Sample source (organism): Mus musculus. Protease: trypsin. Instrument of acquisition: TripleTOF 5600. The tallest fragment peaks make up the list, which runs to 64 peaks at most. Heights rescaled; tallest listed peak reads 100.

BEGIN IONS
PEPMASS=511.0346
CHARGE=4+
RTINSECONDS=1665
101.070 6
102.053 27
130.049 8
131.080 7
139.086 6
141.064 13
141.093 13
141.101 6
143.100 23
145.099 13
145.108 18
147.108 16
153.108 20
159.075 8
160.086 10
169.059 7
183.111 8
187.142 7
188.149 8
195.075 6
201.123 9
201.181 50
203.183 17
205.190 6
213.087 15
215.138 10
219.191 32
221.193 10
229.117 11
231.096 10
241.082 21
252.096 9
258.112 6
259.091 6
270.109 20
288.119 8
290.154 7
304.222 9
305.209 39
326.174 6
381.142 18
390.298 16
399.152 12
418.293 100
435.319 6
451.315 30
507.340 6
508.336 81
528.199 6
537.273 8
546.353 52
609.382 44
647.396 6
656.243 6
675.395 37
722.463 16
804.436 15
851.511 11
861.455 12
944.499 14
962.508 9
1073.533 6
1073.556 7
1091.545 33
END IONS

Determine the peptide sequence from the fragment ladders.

The precursor, m/z 511.0346 with charge state 4+, has neutral mass 2040.109 Da.

y series, reading in from the C-terminus, initial value water plus a proton (19.018):
y1 451.315: +432.297 = K(+304.21)
y2 508.336: +57.021 = G
y3 609.382: +101.046 = T
y4 722.463: +113.081 = L/I
y5 851.511: +129.048 = E
Subtracting the last y ion from MH+: 1189.61 = a gap of unknown composition

b ladder from the N-terminus, baseline proton = 1.007:
b1 418.293: +417.286 = L/I with the terminal +304.21
b2 546.353: +128.060 = Q
b3 675.395: +129.042 = E
b4 804.436: +129.041 = E
b5 861.455: +57.019 = G
b6 962.508: +101.053 = T
b7 1091.545: +129.037 = E

Given the precursor mass, the b ion at 1091.545 and the y ion at 851.511 break bonds that are 99.07 apart: V

The matching peptide is [+304.2054]-IQEEGTEVELTGK[+304.2054]; 2040.120 Da is its calculated mass. The masses do not tell L from I, so that choice is not read from the ladders.

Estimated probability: 0.99
Fragment annotation: immonium Q 101.07; immonium E 102.05; int. GT-CO 131.08; int. GT-H2O 141.06; int. GT 159.08; int. LT-CO 187.14; int. EV-CO 201.12; int. TE-H2O 213.09; int. LT 215.14; int. EV 229.12; int. TE 231.10; int. EE-H2O 241.08; int. EE 259.09; int. EGT-H2O 270.11; int. EGT 288.12; cleaved tag 305.21; a1 390.30; b1 418.29; y1 451.32; y2 508.34; b2 546.35; y3 609.38; a3 647.40; b3 675.40; y4 722.46; b4 804.44; y5 851.51; b5 861.46; b6-H2O 944.50; b6 962.51; b7-H2O 1073.53; b7 1091.55